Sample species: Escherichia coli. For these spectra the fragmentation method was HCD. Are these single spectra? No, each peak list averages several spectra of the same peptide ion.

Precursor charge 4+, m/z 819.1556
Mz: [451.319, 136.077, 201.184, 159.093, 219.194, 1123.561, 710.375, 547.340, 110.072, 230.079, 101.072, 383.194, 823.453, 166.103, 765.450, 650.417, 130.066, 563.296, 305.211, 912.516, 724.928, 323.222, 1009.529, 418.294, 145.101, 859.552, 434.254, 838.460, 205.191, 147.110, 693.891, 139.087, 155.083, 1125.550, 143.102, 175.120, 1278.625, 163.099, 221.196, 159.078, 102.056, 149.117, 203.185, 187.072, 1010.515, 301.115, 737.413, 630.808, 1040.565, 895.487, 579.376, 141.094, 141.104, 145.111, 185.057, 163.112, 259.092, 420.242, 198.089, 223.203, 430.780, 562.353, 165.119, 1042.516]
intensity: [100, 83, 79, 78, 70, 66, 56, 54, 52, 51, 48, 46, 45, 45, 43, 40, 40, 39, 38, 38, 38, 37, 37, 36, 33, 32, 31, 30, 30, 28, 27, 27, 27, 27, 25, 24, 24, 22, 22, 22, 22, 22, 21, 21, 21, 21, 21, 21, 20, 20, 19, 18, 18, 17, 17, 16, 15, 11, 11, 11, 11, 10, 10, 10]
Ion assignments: 451.319 -> y1 | 579.376 -> y2 | 650.417 -> y3 | 765.450 -> y4 | 912.516 -> y5 | 1040.565 -> y6 | 434.254 -> b1 | 563.296 -> b2 | 710.375 -> b3 | 823.453 -> b4 | 1009.529 -> b6 | 1123.561 -> b7 | 562.353 -> y2-NH3 | 895.487 -> y5-NH3 | 301.115 -> int ADN | 383.194 -> int PGID | 101.072 -> imm(Q) | 102.056 -> imm(E) | 305.211 -> whole tag
Candidate: (+304.21)-EEFLADNPGIDAEDAN(+0.98)VQQFN(+0.98)AQK(+304.21)
Probability: 85%
Competing matches: (+304.21)-EEFLADN(+0.98)PGIDAEDANVQQFN(+0.98)AQK(+304.21) (10%)
PTMs: an iTRAQ 8-plex tag on the N-terminus, deamidation on N16, deamidation on N21 and an iTRAQ 8-plex tag on K24
Chemical formula: C128[13C]14H217N35[15N]2O51
Calculated mass: 3272.5935 Da
Intensity explained: 35%
Bonds covered: 12 of 23
Order not shown by the fragments: A5-D6, P8-Q18